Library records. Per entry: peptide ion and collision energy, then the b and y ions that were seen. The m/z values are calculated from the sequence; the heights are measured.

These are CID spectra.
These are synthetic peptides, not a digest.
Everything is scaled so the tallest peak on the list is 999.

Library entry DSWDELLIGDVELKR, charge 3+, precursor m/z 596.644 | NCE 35
175.119 Th / 37 y1
203.066 Th / 91 b2
273.174 Th / 2 y4++
303.214 Th / 5 y2
322.708 Th / 27 y5++
380.222 Th / 21 y6++
389.146 Th / 28 b3
408.732 Th / 162 y7++
416.298 Th / 9 y3
465.274 Th / 188 y8++
504.173 Th / 36 b4
521.816 Th / 267 y9++
545.341 Th / 16 y4
578.358 Th / 178 y10++
633.215 Th / 19 b5
642.880 Th / 374 y11++
644.409 Th / 18 y5
700.393 Th / 858 y12++
746.299 Th / 17 b6
759.436 Th / 4 y6
793.433 Th / 999 y13++
807.406 Th / 3 b14++
816.457 Th / 13 y7
836.949 Th / 26 y14++
859.383 Th / 16 b7
929.541 Th / 7 y8
972.467 Th / 11 b8
1029.489 Th / 3 b9
1042.625 Th / 2 y9
1144.516 Th / 1 b10
1155.710 Th / 1 y10
1243.584 Th / 1 b11
1372.627 Th / 1 b12

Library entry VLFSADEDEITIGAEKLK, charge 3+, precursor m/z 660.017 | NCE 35
213.160 Th / 27 b2
259.171 Th / 1 y4++
260.197 Th / 1 y2
323.200 Th / 1 y6++
360.228 Th / 10 b3
388.292 Th / 2 y3
430.266 Th / 1 y8++
447.260 Th / 5 b4
486.808 Th / 2 y9++
517.334 Th / 2 y4
518.297 Th / 7 b5
551.329 Th / 3 y10++
588.372 Th / 3 y5
608.843 Th / 4 y11++
633.324 Th / 4 b6
645.393 Th / 14 y6
673.364 Th / 5 y12++
730.878 Th / 48 y13++
758.477 Th / 2 y7
762.367 Th / 2 b7
766.396 Th / 55 y14++
809.912 Th / 106 y15++
859.525 Th / 6 y8
859.928 Th / 6 b16++
877.394 Th / 2 b8
883.446 Th / 999 y16++
916.470 Th / 3 b17++
939.988 Th / 35 y17++
972.609 Th / 1 y9
1006.436 Th / 1 b9
1101.651 Th / 2 y10
1119.520 Th / 1 b10
1216.678 Th / 1 y11
1220.568 Th / 1 b11
1333.652 Th / 1 b12
1345.721 Th / 1 y12
1590.753 Th / 1 b15

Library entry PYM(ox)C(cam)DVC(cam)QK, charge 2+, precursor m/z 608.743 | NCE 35
261.123 Th / 307 b2
275.171 Th / 57 y2
325.152 Th / 1 y5++
405.168 Th / 7 y6++
408.159 Th / 315 b3
435.202 Th / 387 y3
478.685 Th / 179 y7++
534.270 Th / 680 y4
560.217 Th / 437 y8++
568.189 Th / 183 b4
649.297 Th / 201 y5
683.216 Th / 532 b5
782.285 Th / 196 b6
809.328 Th / 826 y6
942.315 Th / 91 b7
956.363 Th / 999 y7
1070.374 Th / 121 b8
1119.427 Th / 223 y8

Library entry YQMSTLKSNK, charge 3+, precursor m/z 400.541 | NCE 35
131.081 Th / 1 y2++
147.113 Th / 61 y1
238.645 Th / 4 y4++
261.156 Th / 6 y2
292.129 Th / 230 b2
295.187 Th / 9 y5++
345.711 Th / 29 y6++
348.188 Th / 29 y3
389.227 Th / 664 y7++
423.170 Th / 9 b3
426.718 Th / 2 b7++
454.747 Th / 999 y8++
470.234 Th / 2 b8++
476.283 Th / 27 y4
510.202 Th / 505 b4
518.776 Th / 190 y9++
589.367 Th / 9 y5
611.249 Th / 6 b5
690.414 Th / 11 y6
724.333 Th / 4 b6
777.446 Th / 18 y7
852.428 Th / 1 b7
908.487 Th / 1 y8
939.460 Th / 1 b8

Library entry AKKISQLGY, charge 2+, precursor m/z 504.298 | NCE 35
182.081 Th / 364 y1
200.139 Th / 313 b2
221.163 Th / 25 b4++
239.103 Th / 502 y2
328.234 Th / 194 b3
352.187 Th / 395 y3
385.250 Th / 194 b7++
404.732 Th / 106 y7++
413.761 Th / 319 b8++
441.318 Th / 802 b4
468.779 Th / 164 y8++
480.245 Th / 226 y4
528.350 Th / 400 b5
567.277 Th / 345 y5
656.409 Th / 428 b6
680.361 Th / 242 y6
769.493 Th / 722 b7
808.456 Th / 999 y7
826.515 Th / 243 b8
936.551 Th / 6 y8

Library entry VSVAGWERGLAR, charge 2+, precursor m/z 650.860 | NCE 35
187.108 Th / 46 b2
246.156 Th / 75 y2
351.206 Th / 49 y6++
357.213 Th / 61 b4
359.240 Th / 63 y3
414.235 Th / 36 b5
416.262 Th / 784 y4
443.233 Th / 18 b8++
444.246 Th / 124 y7++
472.757 Th / 285 y8++
508.275 Th / 321 y9++
528.285 Th / 39 b10++
557.809 Th / 245 y10++
572.363 Th / 694 y5
600.314 Th / 76 b6
601.325 Th / 370 y11++
701.405 Th / 75 y6
729.357 Th / 115 b7
885.458 Th / 455 b8
887.485 Th / 54 y7
942.479 Th / 68 b9
944.506 Th / 120 y8
1015.543 Th / 93 y9
1055.563 Th / 268 b10
1114.612 Th / 25 y10
1126.600 Th / 999 b11
1201.644 Th / 8 y11

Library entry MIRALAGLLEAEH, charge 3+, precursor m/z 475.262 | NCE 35
143.063 Th / 5 y2++
156.077 Th / 43 y1
201.120 Th / 1 b3++
243.103 Th / 33 y4++
245.132 Th / 13 b2
285.119 Th / 36 y2
293.181 Th / 21 b5++
299.645 Th / 448 y5++
328.699 Th / 43 b6++
356.156 Th / 307 y3
356.187 Th / 307 y6++
357.210 Th / 103 b7++
384.698 Th / 125 y7++
401.233 Th / 73 b3
413.752 Th / 999 b8++
420.217 Th / 68 y8++
470.294 Th / 3 b9++
485.199 Th / 748 y4
534.815 Th / 306 b10++
570.334 Th / 93 b11++
585.354 Th / 48 b5
590.328 Th / 65 y11++
598.283 Th / 769 y5
634.855 Th / 24 b12++
646.870 Th / 20 y12++
656.391 Th / 125 b6
711.367 Th / 27 y6
713.413 Th / 203 b7
768.389 Th / 48 y7
826.497 Th / 510 b8
839.426 Th / 18 y8
939.581 Th / 21 b9
1023.547 Th / 1 y10

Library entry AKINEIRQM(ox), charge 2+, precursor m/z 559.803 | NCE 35
166.053 Th / 48 y1
200.139 Th / 298 b2
214.137 Th / 8 b4++
282.152 Th / 3 y4++
294.112 Th / 39 y2
313.223 Th / 268 b3
335.200 Th / 2 b6++
346.673 Th / 2 y5++
413.251 Th / 20 b7++
427.266 Th / 52 b4
450.213 Th / 441 y3
460.237 Th / 51 y7++
477.280 Th / 366 b8++
524.284 Th / 300 y8++
563.297 Th / 70 y4
669.393 Th / 152 b6
692.340 Th / 280 y5
806.383 Th / 921 y6
825.494 Th / 162 b7
919.467 Th / 999 y7
953.553 Th / 107 b8
1047.562 Th / 1 y8